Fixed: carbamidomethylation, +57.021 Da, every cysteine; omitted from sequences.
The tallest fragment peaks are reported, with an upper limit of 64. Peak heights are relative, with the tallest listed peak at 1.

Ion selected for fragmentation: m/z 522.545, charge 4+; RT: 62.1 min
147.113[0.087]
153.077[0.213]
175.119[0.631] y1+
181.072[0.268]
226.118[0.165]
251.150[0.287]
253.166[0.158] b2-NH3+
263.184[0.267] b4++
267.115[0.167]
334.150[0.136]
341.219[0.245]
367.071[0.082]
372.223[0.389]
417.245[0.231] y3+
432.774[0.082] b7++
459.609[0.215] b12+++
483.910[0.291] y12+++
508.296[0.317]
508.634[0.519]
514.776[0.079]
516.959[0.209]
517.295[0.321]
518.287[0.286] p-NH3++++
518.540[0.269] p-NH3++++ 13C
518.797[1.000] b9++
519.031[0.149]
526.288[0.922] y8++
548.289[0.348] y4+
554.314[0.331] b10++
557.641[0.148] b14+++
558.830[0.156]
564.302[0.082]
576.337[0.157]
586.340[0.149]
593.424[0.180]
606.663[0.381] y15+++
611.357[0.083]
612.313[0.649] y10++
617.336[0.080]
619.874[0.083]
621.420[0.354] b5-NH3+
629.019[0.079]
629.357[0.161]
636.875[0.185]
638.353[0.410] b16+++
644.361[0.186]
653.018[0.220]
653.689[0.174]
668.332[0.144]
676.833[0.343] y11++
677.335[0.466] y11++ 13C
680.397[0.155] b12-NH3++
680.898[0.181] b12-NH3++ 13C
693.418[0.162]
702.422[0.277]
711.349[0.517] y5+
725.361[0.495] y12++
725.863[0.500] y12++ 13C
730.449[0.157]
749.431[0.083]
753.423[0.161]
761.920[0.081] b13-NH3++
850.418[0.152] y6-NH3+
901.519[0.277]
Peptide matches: {"IRVRLPEGDALRYMIER": "confident, 99%"}
Theoretical neutral mass: 2086.1470 Da
Protein's organism: Homo sapiens
Observed mass: 2086.151 Da

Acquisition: The sample was prepared from Homo sapiens. Proteolysis was carried out with trypsin. The experiment used HCD for fragmentation.